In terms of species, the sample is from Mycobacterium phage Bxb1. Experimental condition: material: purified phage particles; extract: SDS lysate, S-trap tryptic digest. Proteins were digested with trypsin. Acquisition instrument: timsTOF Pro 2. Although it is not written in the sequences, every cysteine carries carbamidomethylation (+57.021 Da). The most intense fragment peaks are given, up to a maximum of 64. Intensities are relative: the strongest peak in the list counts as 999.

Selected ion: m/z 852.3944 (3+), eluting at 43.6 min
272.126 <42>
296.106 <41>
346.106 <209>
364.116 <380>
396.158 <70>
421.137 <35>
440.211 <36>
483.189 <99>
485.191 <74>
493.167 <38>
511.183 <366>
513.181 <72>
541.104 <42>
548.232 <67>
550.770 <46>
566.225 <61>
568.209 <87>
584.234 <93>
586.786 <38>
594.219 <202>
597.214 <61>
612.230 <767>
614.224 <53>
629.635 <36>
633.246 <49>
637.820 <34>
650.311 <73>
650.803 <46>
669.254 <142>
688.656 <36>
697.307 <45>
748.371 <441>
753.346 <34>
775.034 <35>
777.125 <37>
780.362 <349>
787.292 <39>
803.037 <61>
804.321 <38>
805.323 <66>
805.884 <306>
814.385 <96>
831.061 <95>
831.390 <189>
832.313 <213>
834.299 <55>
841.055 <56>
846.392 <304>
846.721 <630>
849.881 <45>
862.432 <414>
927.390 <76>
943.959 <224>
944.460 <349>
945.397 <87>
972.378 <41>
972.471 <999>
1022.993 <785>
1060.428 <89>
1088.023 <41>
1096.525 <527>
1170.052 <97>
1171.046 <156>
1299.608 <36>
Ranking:
- DTM[Oxidation]FTGYLDPVQAKDYFAEAEK 0.99
Modifications: oxidation on M3; Molecular formula: C115H167N25O39S; Calculated mass: 2554.1574 Da; Backbone bonds with an ion: 11 of 21; From protein: Major capsid protein (14, Q9B0A7); Organism: Mycobacterium phage; Precursor neutral mass: 2554.161 Da
Interpreted peaks: b3-18 at 346.106 | b3 at 364.116 | TM[Oxidation]F internal at 396.158 | DPVQ internal at 440.211 | a4 at 483.189 | b4-18 at 493.167 | b4 at 511.183 | b5-64 at 548.232 | y9^2 at 550.770 | a5 at 584.234 | b5-18 at 594.219 | b5 at 612.230 | y11^2 at 650.311 | b6 at 669.254 | y13^2 at 748.371 | y20^3 at 780.362 | a7 at 804.321 | y14^2 at 805.884 | p-64^3 at 831.061 | p-64^3+i at 831.390 | b7 at 832.313 | p-18^3 at 846.392 | p-17^3 at 846.721 | b15^2 at 849.881 | y15^2 at 862.432 | b8-18 at 927.390 | y16^2 at 943.959 | y16^2+i at 944.460 | b8 at 945.397 | y17^2 at 972.471 | y18^2 at 1022.993 | b9 at 1060.428 | y19-17^2 at 1088.023 | y19^2 at 1096.525 | y20^2 at 1170.052 | y11 at 1299.608